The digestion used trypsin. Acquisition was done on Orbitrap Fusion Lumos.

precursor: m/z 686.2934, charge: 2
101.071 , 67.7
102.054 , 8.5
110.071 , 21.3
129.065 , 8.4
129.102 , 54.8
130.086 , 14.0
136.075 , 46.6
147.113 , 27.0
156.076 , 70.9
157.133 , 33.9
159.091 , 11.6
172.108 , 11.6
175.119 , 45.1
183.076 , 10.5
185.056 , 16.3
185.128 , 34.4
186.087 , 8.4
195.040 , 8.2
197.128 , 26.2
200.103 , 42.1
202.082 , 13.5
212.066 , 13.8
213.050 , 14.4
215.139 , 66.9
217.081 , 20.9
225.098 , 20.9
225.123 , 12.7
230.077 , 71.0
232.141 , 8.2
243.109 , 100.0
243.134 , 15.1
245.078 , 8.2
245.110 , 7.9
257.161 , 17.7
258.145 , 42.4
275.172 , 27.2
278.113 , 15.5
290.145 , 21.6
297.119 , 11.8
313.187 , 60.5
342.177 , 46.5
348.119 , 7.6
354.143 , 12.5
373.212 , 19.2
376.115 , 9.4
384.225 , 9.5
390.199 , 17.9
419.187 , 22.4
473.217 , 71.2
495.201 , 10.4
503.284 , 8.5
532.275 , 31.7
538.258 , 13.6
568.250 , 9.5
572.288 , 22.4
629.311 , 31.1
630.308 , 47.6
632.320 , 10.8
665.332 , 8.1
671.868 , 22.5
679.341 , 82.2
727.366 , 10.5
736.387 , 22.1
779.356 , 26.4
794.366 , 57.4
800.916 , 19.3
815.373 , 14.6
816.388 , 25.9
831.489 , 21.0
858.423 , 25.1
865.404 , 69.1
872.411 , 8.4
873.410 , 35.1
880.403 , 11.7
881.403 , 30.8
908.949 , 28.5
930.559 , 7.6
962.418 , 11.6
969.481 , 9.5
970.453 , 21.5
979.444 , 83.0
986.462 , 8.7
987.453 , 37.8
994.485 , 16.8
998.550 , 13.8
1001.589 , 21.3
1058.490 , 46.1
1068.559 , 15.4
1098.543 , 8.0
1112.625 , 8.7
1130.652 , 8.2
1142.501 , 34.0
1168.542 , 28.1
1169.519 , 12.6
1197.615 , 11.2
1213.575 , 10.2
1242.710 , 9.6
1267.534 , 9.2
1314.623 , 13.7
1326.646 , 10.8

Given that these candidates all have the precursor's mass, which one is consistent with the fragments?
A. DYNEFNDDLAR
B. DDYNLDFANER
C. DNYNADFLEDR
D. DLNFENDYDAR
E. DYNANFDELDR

DNYNADFLEDR (C).

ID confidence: very strong
Fragment assignments: 979.444 y8, 679.341 y5, 230.077 b2, 865.404 y7, 794.366 y6, 136.075 Y immonium, 175.119 y1, 1142.501 y9, 532.275 y4, 419.187 y3, 290.145 y2, 213.050 b2-17, 212.066 b2-18, 202.082 a2, 962.418 y8-17, 376.115 b3-17, 102.054 E immonium
Probable co-eluting peptide: ELTDEEAERLQLEIDQK, charge 3, m/z 687.01; its peaks: 147.113 y1, 243.134 b2, 275.172 y2, 390.199 y3, 503.284 y4, 632.320 y5, 1314.623 b11